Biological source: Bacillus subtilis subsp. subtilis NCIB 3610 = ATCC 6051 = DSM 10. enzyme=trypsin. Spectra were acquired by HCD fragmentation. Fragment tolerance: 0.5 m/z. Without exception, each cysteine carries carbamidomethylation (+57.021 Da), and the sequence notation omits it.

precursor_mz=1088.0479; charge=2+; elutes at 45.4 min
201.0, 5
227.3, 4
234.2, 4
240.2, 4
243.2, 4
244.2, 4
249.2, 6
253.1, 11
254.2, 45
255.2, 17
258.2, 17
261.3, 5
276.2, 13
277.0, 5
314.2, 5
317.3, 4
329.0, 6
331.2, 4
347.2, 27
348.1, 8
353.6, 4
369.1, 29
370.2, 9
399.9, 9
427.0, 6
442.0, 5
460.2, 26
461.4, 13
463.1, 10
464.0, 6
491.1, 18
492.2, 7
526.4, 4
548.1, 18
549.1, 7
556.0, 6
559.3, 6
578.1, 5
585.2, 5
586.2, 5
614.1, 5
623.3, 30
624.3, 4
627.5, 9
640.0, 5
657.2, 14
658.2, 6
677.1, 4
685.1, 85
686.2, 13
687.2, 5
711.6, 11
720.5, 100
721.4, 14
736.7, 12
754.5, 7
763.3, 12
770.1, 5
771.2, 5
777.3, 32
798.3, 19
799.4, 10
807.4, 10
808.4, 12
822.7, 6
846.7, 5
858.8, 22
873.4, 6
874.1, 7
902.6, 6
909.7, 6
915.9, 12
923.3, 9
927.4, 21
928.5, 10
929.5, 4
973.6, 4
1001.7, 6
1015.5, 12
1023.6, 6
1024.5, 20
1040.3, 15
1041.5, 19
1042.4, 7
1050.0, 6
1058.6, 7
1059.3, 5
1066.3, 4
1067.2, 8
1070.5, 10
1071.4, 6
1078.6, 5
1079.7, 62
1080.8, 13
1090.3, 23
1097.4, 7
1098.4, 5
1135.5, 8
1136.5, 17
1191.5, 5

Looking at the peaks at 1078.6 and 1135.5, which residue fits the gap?
Gap: 56.9 | Match: glycine (G) | Residue mass: 57.0

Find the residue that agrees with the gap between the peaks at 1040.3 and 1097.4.
They sit 57.1 apart, and that matches glycine (G) (residue mass 57.0).

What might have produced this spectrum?
(-17.03)-QNQHGHLEIGGVDALYLAEK, probability 99%

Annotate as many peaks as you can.
y2-H2O at 258.2; y2 at 276.2; y3 at 347.2; y4 at 460.2; a4 at 463.1; b4 at 491.1; b4 isotope at 492.2; b5 at 548.1; b5 isotope at 549.1; y5 at 623.3; y5 isotope at 624.3; a6 at 657.2; b6 at 685.1; b6 isotope at 686.2; b14²⁺ at 720.5; b15²⁺ at 777.3; b7 at 798.3; b7 isotope at 799.4; y7 at 807.4; b8 at 927.4; b8 isotope at 928.5; b9 at 1040.3; y10 at 1078.6; b10 at 1097.4; b10 isotope at 1098.4; y11 at 1135.5; b11-H2O at 1136.5

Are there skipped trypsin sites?
Zero missed sites.

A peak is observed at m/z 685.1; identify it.
At m/z 685.1 the ion is b6, which denotes the first 6 residues (QNQHGH), charge 1+.

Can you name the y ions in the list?
y2, y3, y4, y5, y7, y10 and y11.

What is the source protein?
Diaminopimelate decarboxylase (lysA, P23630), residues 9 to 28.